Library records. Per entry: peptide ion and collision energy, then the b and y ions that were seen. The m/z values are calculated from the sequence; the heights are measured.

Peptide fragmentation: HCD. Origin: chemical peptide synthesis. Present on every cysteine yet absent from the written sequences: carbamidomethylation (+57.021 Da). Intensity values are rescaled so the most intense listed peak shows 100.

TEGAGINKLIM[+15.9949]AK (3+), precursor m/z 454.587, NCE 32
147.113 55 y1
218.150 21 y2
231.098 47 b2
288.119 9 b3
360.228 7 y6++
365.185 27 y3
417.249 14 y7++
473.791 5 y8++
478.269 37 y4
502.302 29 y9++
537.821 16 y10++
566.331 100 y11++
591.353 30 y5
630.853 20 y12++
719.448 16 y6
833.491 44 y7
946.575 3 y8
1003.597 7 y9

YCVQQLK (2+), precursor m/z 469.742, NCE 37
147.113 71 y1
260.197 45 y2
324.101 67 b2
388.255 45 y3
423.170 11 b3
516.314 45 y4
551.228 6 b4
615.382 100 y5
775.413 73 y6
792.371 1 b6

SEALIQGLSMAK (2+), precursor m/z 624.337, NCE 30
147.113 6 y1
217.082 63 b2
218.150 9 y2
288.119 100 b3
349.190 6 y3
367.697 1 y7++
401.203 39 b4
424.239 5 y8++
436.222 20 y4
480.781 1 y9++
514.287 6 b5
516.299 1 y10++
549.307 5 y5
606.328 50 y6
642.346 1 b6
699.367 2 b7
734.387 56 y7
812.451 3 b8
847.471 76 y8
960.555 27 y9
1031.592 33 y10

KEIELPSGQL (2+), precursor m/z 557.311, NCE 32
132.102 27 y1
258.145 11 b2
260.160 4 y2
317.182 4 y3
355.708 2 b6++
371.229 24 b3
399.224 2 b7++
404.214 2 y4
427.735 2 b8++
500.271 26 b4
501.267 57 y5
613.356 100 b5
614.351 30 y6
710.408 7 b6
797.440 25 b7
854.462 18 b8
982.520 23 b9

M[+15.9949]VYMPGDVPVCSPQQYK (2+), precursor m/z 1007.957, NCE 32
247.111 39 b2
410.174 100 b3
541.215 6 b4
663.346 25 y5
737.853 6 y13++
750.378 14 y6
803.374 2 y14++
909.384 2 b8
910.409 13 y7
1009.477 5 y8
1106.530 62 y9
1205.598 11 y10
1320.625 4 y11
1377.647 7 y12
1474.699 54 y13
1605.740 4 y14